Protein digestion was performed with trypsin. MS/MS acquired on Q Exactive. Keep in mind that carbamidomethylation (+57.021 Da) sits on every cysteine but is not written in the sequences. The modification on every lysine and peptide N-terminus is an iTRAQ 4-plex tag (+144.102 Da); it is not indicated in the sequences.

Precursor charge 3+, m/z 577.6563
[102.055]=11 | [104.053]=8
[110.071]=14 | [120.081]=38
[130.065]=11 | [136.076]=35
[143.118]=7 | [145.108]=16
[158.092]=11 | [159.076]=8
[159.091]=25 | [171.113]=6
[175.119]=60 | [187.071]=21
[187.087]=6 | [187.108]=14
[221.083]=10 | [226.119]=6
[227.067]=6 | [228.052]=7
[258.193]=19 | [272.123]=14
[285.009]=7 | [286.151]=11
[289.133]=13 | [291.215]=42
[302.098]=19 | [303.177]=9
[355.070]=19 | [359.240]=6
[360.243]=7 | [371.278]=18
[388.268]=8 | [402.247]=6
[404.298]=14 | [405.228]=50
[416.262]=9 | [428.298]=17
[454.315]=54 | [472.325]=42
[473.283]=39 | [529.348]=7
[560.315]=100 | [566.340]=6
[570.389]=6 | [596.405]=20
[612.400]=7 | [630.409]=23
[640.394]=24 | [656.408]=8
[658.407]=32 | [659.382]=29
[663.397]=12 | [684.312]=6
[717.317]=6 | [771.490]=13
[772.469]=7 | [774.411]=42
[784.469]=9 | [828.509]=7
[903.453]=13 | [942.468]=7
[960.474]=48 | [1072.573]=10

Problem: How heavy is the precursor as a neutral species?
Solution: First m/z − 1.00728, then × 3: 1729.947 Da.

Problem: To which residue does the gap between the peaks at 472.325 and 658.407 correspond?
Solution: The separation is 186.082, consistent with tryptophan (W) at residue mass 186.079.

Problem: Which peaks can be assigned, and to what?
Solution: y1 +R at 175.12; y2 +Q at 303.18; y3 +L at 416.26; y4 +G at 473.28; y5 +S at 560.32; y6 +V at 659.38; y7 +D at 774.41; y8 +E at 903.45; y9 +G at 960.47; b1 +L at 258.19; b2 +I at 371.28; b3 +T at 472.33; b4 +W at 658.41; b5 +I at 771.49; b6 +G at 828.51; b8 +ED at 1072.57; y1-NH3 at 158.09; y2-NH3 at 286.15; y9-H2O at 942.47; b3-H2O at 454.32; b4-H2O at 640.39; a4 at 630.41; IG-CO internal at 143.12; GE-CO internal at 159.08; IG internal at 171.11; GE internal at 187.07; VS internal at 187.11; GED internal at 302.10; Imm-E at 102.06; Imm-W at 159.09; whole tag at 145.11

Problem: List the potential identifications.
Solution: LITWIGEDVSGLQR - high

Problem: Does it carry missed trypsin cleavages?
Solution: None were missed.

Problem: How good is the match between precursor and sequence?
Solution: The m/z should be 577.6568 in theory, so the error is -0.8 ppm.

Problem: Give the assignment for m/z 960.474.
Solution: What appears at m/z 960.474 is y9, namely the last 9 residues (GEDVSGLQR), charge 1+.